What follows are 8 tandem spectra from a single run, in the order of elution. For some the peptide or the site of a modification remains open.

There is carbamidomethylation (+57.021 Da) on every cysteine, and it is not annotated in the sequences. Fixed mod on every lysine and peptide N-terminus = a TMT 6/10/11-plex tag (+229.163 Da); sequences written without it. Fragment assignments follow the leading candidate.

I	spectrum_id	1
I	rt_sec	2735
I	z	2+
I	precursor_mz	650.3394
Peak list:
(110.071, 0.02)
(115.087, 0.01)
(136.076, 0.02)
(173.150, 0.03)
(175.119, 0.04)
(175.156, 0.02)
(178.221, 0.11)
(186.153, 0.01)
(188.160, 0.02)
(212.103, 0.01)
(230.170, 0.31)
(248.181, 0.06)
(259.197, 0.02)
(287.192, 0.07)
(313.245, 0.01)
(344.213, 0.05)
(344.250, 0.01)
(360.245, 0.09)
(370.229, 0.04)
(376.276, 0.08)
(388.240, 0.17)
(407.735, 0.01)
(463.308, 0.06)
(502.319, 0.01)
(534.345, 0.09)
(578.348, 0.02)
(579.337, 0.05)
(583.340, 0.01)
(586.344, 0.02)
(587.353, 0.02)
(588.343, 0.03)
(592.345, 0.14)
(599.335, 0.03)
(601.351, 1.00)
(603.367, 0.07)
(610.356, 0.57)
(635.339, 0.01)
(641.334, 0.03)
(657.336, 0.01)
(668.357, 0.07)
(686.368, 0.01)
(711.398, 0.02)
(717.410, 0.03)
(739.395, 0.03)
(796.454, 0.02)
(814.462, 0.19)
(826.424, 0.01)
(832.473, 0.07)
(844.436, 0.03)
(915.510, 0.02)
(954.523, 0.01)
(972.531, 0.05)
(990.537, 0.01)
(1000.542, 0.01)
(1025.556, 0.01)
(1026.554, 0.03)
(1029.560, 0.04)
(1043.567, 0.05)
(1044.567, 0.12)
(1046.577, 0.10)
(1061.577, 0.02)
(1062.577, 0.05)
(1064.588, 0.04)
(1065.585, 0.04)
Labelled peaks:
int. PN 212.103
cleaved tag 230.170
a1 259.197
b1 287.192
a2 360.245
b2-H2O 370.229
y1 376.276
b2 388.240
y6-H3PO4++ 407.735
y2 463.308
y3 534.345
b4 599.335
p-H3PO4++ 601.351
y4-H3PO4 603.367
p-H2O++ 641.334
b5-H3PO4 668.357
y5-H3PO4 717.410
b6-H3PO4 739.395
y6-H3PO4 814.462
b7-H3PO4 826.424
y7-H3PO4 915.510
Suggested sequence: GTPNS(ph)ASK (confidence 0.99)
Formula: C46[13C]8H93N12[15N]2O20P
Calculated monoisotopic mass: 1298.6637 Da
Intensity explained: 54%
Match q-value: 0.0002

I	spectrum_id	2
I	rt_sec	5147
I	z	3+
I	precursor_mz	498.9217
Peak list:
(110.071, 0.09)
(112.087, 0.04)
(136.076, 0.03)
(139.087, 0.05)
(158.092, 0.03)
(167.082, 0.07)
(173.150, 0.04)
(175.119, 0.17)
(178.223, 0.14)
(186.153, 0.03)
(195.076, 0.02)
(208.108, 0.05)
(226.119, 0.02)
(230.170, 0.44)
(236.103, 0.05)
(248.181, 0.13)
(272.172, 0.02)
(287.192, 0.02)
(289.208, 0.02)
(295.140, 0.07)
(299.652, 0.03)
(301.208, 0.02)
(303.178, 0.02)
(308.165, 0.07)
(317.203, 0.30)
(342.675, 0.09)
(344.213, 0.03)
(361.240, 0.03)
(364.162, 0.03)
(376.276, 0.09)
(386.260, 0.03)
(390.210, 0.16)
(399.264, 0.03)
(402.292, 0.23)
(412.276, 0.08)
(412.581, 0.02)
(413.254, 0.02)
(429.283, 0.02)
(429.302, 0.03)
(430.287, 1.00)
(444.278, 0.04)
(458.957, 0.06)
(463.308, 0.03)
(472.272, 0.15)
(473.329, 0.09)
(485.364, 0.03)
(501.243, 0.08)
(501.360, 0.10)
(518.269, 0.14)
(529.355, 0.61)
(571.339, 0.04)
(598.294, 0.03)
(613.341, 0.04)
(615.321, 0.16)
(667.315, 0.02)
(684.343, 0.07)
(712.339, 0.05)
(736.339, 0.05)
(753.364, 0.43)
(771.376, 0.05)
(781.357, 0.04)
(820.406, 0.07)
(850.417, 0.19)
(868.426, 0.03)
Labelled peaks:
immonium R-NH3 112.087
y1-NH3 158.092
y1 175.119
int. PQ 226.119
cleaved tag 230.170
a1 289.208
y5-NH3++ 299.652
y2 303.178
y5++ 308.165
b1 317.203
y6-H3PO4++ 342.675
y3 390.210
a2 402.292
b2-H2O 412.276
b2 430.287
y4-NH3 501.243
a3 501.360
y4 518.269
b3 529.355
y5-NH3 598.294
y5 615.321
y6-H3PO4 684.343
y7-H3PO4 771.376
y8-H3PO4 868.426
Suggested sequence: SIVPSS(ph)PQSQR (confidence 0.98)
Formula: C57[13C]4H105N17[15N]O23P
Calculated monoisotopic mass: 1493.7442 Da
Intensity explained: 61%
Source protein: Stromal interaction molecule 2 (Stim2, P83093)
Protein's organism: Mus musculus

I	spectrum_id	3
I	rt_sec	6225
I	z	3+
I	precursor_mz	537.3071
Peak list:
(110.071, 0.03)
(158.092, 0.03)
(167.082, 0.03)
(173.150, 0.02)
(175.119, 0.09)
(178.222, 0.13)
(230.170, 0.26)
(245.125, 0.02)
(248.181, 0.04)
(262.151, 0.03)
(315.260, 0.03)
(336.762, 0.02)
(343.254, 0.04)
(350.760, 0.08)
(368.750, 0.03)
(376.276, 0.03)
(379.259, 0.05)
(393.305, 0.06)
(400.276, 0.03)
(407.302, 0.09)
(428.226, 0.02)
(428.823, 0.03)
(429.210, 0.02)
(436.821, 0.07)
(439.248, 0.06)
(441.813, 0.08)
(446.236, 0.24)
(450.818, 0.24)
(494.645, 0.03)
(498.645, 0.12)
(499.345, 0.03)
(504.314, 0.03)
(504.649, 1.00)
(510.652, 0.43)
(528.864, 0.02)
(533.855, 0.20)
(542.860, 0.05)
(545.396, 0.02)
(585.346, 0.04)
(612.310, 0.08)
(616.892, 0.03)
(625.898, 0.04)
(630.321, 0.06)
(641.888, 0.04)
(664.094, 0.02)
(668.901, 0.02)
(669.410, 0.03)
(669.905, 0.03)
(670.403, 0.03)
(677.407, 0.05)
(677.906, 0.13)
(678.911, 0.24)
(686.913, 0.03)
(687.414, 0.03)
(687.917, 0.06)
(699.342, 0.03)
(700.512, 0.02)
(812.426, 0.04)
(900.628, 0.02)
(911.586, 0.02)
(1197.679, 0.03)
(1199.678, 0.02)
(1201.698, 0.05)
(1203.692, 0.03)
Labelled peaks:
y1-NH3 158.092
y1 175.119
cleaved tag 230.170
y2-NH3 245.125
y2 262.151
a1 315.260
b1 343.254
b2++ 350.760
b3++ 407.302
y4-H2O 428.226
y4-NH3 429.210
b4-H2O++ 441.813
y4 446.236
b4++ 450.818
b5++ 499.345
p-H3PO4+++ 504.649
b6-H3PO4++ 533.855
y9-H3PO4++ 585.346
y6-H3PO4 612.310
b8-H3PO4++ 625.898
b9-H3PO4++ 669.410
y7-H3PO4 699.342
b2 700.512
y8-H3PO4 812.426
b4 900.628
Suggested sequence: LKLSPS(ph)PSSR (confidence 0.90) or LKLS(ph)PSPSSR (confidence 0.05)
Positional isomers that this scan does not fully resolve.
Formula: C62[13C]8H123N16[15N]2O22P
Calculated monoisotopic mass: 1608.9006 Da
Intensity explained: 55%

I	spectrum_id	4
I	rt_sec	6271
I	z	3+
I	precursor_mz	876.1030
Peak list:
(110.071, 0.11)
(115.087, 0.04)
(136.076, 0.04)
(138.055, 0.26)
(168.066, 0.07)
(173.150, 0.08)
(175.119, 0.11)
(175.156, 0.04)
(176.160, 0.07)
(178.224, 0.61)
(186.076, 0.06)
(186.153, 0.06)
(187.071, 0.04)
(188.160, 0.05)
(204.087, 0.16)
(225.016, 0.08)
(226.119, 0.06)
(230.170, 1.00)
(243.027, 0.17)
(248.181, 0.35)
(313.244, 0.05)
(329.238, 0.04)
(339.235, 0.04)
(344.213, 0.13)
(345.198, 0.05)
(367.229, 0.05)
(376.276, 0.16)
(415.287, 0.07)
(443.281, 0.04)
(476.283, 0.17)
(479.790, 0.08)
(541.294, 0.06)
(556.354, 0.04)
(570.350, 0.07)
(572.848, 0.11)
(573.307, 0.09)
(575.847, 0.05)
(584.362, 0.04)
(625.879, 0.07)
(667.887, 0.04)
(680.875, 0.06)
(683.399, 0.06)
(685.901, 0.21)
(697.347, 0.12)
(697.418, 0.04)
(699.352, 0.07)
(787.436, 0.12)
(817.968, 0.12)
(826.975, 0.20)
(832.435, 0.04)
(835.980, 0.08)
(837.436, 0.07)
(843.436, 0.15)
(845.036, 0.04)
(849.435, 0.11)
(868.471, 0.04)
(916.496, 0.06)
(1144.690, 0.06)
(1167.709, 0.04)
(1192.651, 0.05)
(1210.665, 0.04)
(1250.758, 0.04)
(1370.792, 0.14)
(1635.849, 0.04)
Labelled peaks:
immonium H 110.071
y1 175.119
cleaved tag 230.170
a1 339.235
b1 367.229
y4 476.283
b3 541.294
y8++ 572.848
b5-H3PO4 697.347
y7 787.436
y15++ 916.496
y8 1144.690
y13 1635.849
Suggested sequence: HSSSS(ph)PVSGTMDKPVDLSTR (confidence 0.70) or HSSS(ph)SPVSGTMDKPVDLSTR (confidence 0.15)
Positional isomers that this scan does not fully resolve.
Source protein: E3 SUMO-protein ligase RanBP2 (Ranbp2, Q9ERU9)
Protein's organism: Mus musculus

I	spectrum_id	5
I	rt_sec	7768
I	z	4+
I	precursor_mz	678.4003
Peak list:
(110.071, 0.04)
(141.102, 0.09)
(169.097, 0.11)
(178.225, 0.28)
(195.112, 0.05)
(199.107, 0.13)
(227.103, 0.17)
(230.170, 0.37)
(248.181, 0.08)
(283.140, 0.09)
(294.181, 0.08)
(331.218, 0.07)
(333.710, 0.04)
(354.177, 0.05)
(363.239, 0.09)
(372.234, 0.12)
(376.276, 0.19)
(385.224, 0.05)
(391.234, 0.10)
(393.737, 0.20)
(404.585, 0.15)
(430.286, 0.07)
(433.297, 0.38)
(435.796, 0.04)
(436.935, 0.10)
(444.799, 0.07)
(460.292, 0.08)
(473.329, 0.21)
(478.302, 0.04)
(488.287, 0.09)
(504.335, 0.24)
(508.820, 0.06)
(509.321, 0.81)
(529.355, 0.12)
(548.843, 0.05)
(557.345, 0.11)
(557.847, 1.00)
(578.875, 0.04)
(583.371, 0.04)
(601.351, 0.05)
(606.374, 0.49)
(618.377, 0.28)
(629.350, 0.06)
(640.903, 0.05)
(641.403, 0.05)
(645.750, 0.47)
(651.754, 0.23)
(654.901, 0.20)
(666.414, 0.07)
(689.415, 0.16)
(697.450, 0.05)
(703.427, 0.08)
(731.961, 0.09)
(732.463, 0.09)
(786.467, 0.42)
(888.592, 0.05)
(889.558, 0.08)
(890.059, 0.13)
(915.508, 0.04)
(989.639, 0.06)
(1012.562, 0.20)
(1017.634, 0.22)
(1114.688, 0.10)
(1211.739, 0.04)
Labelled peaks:
int. PA-CO 141.102
int. PA 169.097
int. PP 195.112
int. EP-CO 199.107
int. EP 227.103
cleaved tag 230.170
int. PAN 283.140
int. PPV 294.181
int. PANA 354.177
y1 376.276
y6-NH3++ 385.224
int. PPPV 391.234
y6++ 393.737
y2 433.297
b4-H2O++ 435.796
b4++ 444.799
int. PPPPV 488.287
y3 504.335
b5++ 509.321
b6-H2O++ 548.843
b6++ 557.847
y4-NH3 601.351
b7++ 606.374
y4 618.377
b8++ 654.901
y5 689.415
b9++ 703.427
y6 786.467
b4 888.592
y7 915.508
a5 989.639
y8 1012.562
b5 1017.634
b6 1114.688
b7 1211.739
Suggested sequence: LKSTEPPPPPPVPEPANAGK (confidence 0.99)
Formula: C116[13C]12H207N26[15N]3O34
Calculated monoisotopic mass: 2709.5674 Da
Intensity explained: 68%
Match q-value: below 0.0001
Source protein: General transcription factor II-I (Gtf2i, Q9ESZ8)
Protein's organism: Mus musculus

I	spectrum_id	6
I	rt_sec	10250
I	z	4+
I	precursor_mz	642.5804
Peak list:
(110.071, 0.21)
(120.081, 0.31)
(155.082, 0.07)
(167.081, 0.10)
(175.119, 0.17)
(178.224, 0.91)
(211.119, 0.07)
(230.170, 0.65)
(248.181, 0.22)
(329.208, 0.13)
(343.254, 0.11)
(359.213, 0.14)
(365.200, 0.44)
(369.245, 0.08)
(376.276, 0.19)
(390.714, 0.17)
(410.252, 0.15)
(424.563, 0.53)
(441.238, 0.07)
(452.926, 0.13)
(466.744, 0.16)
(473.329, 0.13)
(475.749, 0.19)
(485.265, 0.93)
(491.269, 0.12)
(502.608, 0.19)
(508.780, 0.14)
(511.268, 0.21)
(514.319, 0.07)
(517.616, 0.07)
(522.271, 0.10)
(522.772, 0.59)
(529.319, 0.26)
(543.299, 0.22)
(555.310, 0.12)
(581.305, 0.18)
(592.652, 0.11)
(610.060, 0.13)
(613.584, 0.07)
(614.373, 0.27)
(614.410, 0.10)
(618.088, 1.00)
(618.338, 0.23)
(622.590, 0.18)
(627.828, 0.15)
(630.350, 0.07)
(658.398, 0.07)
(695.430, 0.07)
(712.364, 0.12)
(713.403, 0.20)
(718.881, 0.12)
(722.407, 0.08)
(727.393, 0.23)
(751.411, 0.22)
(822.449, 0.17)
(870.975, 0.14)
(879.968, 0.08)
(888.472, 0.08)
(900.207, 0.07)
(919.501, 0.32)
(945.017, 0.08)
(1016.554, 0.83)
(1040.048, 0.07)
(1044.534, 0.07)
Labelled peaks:
immonium F 120.081
y1 175.119
cleaved tag 230.170
b4++ 365.200
b9+++ 424.563
y10++ 508.780
b7++ 522.772
y5 581.305
p-H3PO4++++ 618.088
p-H3PO4++++ M+1 618.338
b9-NH3++ 627.828
b4-NH3 712.364
y14-H3PO4++ 713.403
b11-H3PO4++ 727.393
y7 751.411
y8 822.449
y17-H3PO4++ 870.975
b15-H3PO4++ 888.472
y9 919.501
b16-H3PO4++ 945.017
y10 1016.554
b7 1044.534
Suggested sequence: RPMDSLDARLS(ph)PPAGLFTSAR (confidence 0.99)
Formula: C105[13C]4H181N31[15N]O35PS
Calculated monoisotopic mass: 2566.2930 Da
Intensity explained: 49%
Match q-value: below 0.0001
Source protein: Signal transducer and activator of transcription 5A (Stat5a, P42230)
Protein's organism: Mus musculus

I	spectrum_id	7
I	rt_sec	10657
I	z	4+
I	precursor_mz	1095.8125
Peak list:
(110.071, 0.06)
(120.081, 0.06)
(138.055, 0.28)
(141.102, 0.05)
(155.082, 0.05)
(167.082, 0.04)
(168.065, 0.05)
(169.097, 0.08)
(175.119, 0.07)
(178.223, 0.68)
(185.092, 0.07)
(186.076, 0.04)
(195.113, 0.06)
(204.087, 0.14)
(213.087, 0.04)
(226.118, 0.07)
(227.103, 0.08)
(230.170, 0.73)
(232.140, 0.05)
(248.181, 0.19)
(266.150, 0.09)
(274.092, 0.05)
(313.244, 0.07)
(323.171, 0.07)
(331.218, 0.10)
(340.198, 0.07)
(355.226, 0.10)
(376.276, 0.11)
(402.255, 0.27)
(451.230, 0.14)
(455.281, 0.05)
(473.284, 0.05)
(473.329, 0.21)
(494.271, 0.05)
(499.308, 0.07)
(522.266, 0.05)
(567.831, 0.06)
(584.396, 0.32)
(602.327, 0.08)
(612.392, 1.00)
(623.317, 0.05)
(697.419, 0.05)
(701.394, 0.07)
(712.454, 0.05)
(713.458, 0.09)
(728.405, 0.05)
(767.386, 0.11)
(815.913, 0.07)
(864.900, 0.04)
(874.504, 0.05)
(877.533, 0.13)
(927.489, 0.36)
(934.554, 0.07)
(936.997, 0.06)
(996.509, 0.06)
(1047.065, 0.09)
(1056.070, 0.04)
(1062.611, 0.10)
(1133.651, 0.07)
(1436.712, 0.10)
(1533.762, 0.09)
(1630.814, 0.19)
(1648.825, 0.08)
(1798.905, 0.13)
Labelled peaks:
immonium F 120.081
int. AP-CO 141.102
int. AP 169.097
y1 175.119
int. PP 195.113
int. PQ 226.118
int. PE 227.103
cleaved tag 230.170
y2 232.140
int. PPA 266.150
int. PPQ 323.171
b1 331.218
b2 402.255
int. PPAGQ 451.230
y4 473.284
b3 499.308
int. PPAGQA 522.266
a4 584.396
y5 602.327
b4 612.392
y6 701.394
y14-H3PO4++ 767.386
y15-H3PO4++ 815.913
y15++ 864.900
b7 877.533
y8 927.489
b8 934.554
y9-H3PO4 996.509
b9 1062.611
b10 1133.651
y13-H3PO4 1436.712
y14-H3PO4 1533.762
y15-H3PO4 1630.814
y17-H3PO4 1798.905
Suggested sequence: TAPLPPAGQATTFQMTLNGKPAPPPQSQS(ph)PEVEQLGR (confidence 0.95)
Formula: C184[13C]8H310N49[15N]2O61PS
Calculated monoisotopic mass: 4379.2391 Da
Intensity explained: 63%
Source protein: Nuclear pore complex protein Nup98-Nup96 (Nup98, Q6PFD9)
Protein's organism: Mus musculus

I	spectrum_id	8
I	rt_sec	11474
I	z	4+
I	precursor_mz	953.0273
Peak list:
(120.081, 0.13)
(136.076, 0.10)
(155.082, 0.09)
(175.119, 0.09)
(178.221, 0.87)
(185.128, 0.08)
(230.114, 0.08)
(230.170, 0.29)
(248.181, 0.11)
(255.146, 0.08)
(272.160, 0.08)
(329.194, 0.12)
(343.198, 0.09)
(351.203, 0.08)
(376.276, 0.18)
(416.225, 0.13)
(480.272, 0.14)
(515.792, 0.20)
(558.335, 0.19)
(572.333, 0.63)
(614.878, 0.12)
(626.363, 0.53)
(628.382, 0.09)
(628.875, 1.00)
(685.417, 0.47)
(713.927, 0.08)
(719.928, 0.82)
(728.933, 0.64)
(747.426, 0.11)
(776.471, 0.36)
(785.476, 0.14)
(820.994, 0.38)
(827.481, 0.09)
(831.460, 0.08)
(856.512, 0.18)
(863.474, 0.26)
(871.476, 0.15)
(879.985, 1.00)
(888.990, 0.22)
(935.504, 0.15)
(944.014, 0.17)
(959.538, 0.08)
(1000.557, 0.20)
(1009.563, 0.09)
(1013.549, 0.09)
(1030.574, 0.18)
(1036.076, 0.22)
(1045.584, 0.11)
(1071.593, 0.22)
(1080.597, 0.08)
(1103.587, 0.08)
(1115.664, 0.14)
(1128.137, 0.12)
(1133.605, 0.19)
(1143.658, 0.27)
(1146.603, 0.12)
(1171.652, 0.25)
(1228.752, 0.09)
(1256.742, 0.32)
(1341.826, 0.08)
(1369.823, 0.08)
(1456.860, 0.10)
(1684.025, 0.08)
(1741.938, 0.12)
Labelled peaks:
int. PG 155.082
y1 175.119
int. AI 185.128
int. TQ 230.114
cleaved tag 230.170
y2-NH3 255.146
int. SLA 272.160
y3 329.194
int. LTQ 343.198
y4 416.225
b6++ 480.272
b7++ 515.792
b8++ 572.333
y6 626.363
b9++ 628.875
b10++ 685.417
b11-H2O++ 719.928
b11++ 728.933
b12-H2O++ 776.471
b12++ 785.476
b13++ 820.994
y17-H3PO4++ 831.460
b14++ 856.512
y9-H3PO4 863.474
y18-H3PO4++ 879.985
y19-H3PO4++ 944.014
b6 959.538
y20-H3PO4++ 1000.557
b7-NH3 1013.549
b7 1030.574
y21-H3PO4++ 1036.076
y22-H3PO4++ 1071.593
a8 1115.664
y23-H3PO4++ 1128.137
b8 1143.658
y24-H3PO4++ 1171.652
a9 1228.752
b9 1256.742
a10 1341.826
b10 1369.823
b11 1456.860
Suggested sequence: TIRTEEAILISLAALQPGLTQVGSRPAS(ph)PLSGPR (confidence 0.95)
Formula: C161[13C]4H284N46[15N]O53P
Calculated monoisotopic mass: 3808.0815 Da
Intensity explained: 75%
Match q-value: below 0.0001
Source protein: 28S rRNA (uridine-N(3))-methyltransferase (Spout1, Q3UHX9)
Protein's organism: Mus musculus

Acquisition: This one is from Mus musculus. Experimental condition: strain: mouse embryonic fibroblasts; material: cells; medium: 25 mM glucose medium; extract: Fe-NTA phosphopeptide enrichment; mixed genotypes: IRE1 knockout and IRE1 knockout with IRE1-HA re-expression. Digestion: trypsin. Spectra from Orbitrap Fusion Lumos, fragmentation method HCD.